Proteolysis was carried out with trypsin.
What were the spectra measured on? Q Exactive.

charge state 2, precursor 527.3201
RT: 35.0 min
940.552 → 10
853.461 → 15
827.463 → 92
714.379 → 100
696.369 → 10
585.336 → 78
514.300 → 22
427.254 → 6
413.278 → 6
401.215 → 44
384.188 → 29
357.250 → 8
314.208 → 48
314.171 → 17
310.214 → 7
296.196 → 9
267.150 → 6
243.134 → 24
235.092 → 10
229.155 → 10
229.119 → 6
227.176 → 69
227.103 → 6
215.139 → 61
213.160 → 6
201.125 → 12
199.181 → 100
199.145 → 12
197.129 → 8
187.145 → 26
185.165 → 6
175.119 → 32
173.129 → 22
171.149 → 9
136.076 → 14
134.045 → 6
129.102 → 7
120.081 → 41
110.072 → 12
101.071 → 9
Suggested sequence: LLIEAIPER 0.99
Mods: none; Molecular formula: C48H84N12O14; Precursor mass error: +2.5 ppm; Explained intensity: 69%
Ions assigned:
940.552 → 10 <y8>
853.461 → 15 <unknown>
827.463 → 92 <y7>
714.379 → 100 <y6>
696.369 → 10 <y6-H2O>
585.336 → 78 <y5>
514.300 → 22 <y4>
427.254 → 6 <int LIEA>
413.278 → 6 <unknown>
401.215 → 44 <y3>
384.188 → 29 <y3-NH3>
357.250 → 8 <unknown>
314.208 → 48 <unknown>
314.171 → 17 <int IEA>
310.214 → 7 <unknown>
296.196 → 9 <unknown>
267.150 → 6 <unknown>
243.134 → 24 <int IE>
235.092 → 10 <unknown>
229.155 → 10 <unknown>
229.119 → 6 <unknown>
227.176 → 69 <b2>
227.103 → 6 <int PE>
215.139 → 61 <int IE-CO>
213.160 → 6 <unknown>
201.125 → 12 <unknown>
199.181 → 100 <a2>
199.145 → 12 <unknown>
197.129 → 8 <unknown>
187.145 → 26 <unknown>
185.165 → 6 <unknown>
175.119 → 32 <y1>
173.129 → 22 <unknown>
171.149 → 9 <unknown>
136.076 → 14 <unknown>
134.045 → 6 <unknown>
129.102 → 7 <unknown>
120.081 → 41 <unknown>
110.072 → 12 <unknown>
101.071 → 9 <unknown>